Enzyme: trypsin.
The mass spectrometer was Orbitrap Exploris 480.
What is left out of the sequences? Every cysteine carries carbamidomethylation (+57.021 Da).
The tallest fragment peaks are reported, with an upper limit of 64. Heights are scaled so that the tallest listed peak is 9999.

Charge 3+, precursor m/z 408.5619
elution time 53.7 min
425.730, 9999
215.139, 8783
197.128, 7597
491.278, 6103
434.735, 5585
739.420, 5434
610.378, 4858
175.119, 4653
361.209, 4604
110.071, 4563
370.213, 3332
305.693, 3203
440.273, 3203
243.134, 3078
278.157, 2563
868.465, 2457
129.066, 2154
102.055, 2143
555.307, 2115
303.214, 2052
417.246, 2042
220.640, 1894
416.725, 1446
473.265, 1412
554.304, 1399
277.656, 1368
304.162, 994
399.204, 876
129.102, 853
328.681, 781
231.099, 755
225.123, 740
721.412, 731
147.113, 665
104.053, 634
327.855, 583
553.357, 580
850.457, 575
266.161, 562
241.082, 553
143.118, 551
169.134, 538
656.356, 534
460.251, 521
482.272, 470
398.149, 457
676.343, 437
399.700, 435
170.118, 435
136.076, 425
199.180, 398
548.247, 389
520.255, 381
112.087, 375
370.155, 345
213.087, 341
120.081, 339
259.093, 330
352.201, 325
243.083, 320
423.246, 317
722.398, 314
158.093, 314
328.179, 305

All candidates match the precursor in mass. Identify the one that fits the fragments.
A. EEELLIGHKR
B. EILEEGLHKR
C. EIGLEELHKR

Answer: B, EILEEGLHKR. b and y ions with a match: 7 for A, 13 for B and 7 for C.

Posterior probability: 99%
Annotated peaks: y(1) at 175.119, y(2) at 303.214, y(3) at 440.273, y(3)²⁺ at 220.640, y(4) at 553.357, y(5) at 610.378, y(5)²⁺ at 305.693, y(6) at 739.420, y(6)²⁺ at 370.213, y(7) at 868.465, y(7)²⁺ at 434.735, y(8)²⁺ at 491.278, y(8)³⁺ at 327.855, b(2) at 243.134, y(1)-NH3 at 158.093, y(3)-NH3 at 423.246, y(6)-H2O at 721.412, y(6)-NH3 at 722.398, y(6)-H2O²⁺ at 361.209, y(7)-H2O at 850.457, y(7)-H2O²⁺ at 425.730, y(8)-H2O²⁺ at 482.272, b(2)-H2O at 225.123, a(1) at 102.055, a(2) at 215.139, EE-CO internal at 231.099, EE-H2O internal at 241.082, EE internal at 259.093, HK internal at 266.161, H immonium at 110.071, R-NH3 immonium at 112.087